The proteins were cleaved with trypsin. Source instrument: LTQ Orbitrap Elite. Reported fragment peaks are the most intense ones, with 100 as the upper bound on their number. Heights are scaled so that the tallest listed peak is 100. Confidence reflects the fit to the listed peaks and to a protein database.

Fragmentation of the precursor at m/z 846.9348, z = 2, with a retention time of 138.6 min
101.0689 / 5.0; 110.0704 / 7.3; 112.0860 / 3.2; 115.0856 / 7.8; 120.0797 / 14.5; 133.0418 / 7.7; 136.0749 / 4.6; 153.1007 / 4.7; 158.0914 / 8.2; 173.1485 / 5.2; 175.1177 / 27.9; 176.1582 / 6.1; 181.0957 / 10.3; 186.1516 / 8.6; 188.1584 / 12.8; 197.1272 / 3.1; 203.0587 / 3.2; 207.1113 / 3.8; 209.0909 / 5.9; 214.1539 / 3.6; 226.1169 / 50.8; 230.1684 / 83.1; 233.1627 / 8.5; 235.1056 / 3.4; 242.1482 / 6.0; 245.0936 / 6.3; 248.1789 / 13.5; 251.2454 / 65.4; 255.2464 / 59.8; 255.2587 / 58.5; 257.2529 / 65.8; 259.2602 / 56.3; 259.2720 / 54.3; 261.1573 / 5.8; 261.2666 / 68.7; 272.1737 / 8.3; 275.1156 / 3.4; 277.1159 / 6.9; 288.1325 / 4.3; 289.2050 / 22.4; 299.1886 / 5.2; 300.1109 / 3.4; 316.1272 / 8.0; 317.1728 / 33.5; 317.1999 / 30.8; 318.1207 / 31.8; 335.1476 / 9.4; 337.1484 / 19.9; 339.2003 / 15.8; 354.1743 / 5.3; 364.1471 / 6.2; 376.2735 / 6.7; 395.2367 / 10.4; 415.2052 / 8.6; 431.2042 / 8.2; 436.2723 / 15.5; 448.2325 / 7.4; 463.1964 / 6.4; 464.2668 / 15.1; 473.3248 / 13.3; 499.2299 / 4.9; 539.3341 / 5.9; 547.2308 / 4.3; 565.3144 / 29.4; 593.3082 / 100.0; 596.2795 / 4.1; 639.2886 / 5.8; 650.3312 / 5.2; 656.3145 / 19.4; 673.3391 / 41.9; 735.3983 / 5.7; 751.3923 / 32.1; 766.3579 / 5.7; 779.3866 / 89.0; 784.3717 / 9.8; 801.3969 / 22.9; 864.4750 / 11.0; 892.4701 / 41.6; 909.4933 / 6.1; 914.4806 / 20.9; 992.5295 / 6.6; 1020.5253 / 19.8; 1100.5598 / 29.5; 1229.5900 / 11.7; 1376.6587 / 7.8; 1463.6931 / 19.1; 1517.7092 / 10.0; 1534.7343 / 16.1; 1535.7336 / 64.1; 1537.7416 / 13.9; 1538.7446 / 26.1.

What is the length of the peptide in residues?
It has 11 residues.

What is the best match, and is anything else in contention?
[TMT6plex]-SFEWIQPQIC[Carbamidomethyl]R, 0.99

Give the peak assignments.
101.07 imm. Q, 112.09 imm. R-NH3, 120.08 imm. F, 133.04 imm. C(cam), 158.09 y1-NH3, 175.12 y1, 230.17 intact tag, 289.21 a1, 317.20 b1, 318.12 y2-NH3, 335.15 y2, 339.20 internal-IQP, 354.17 internal-QPQ, 431.20 y3-NH3, 436.27 a2, 448.23 y3, 463.20 internal-FEW, 464.27 b2, 499.23 internal-PQIC[Carbamidomethyl], 565.31 a3, 593.31 b3, 656.31 y5-NH3, 673.34 y5, 751.39 a4, 779.39 b4, 784.37 y6-NH3, 801.40 y6, 864.48 a5, 892.47 b5, 914.48 y7, 992.53 a6, 1020.53 b6, 1100.56 y8, 1229.59 y9, 1376.66 y10

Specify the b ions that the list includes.
b1, b2, b3, b4, b5 and b6.

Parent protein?
MRH domain-containing protein (MGAL_10B020092, A0A8B6GV17), residues 127 to 137.

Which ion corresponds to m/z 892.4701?
What appears at m/z 892.4701 is b5, namely the first 5 residues (SFEWI), charge 1+.

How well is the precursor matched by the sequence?
Theory gives m/z 846.9401; the error is then -6.3 ppm.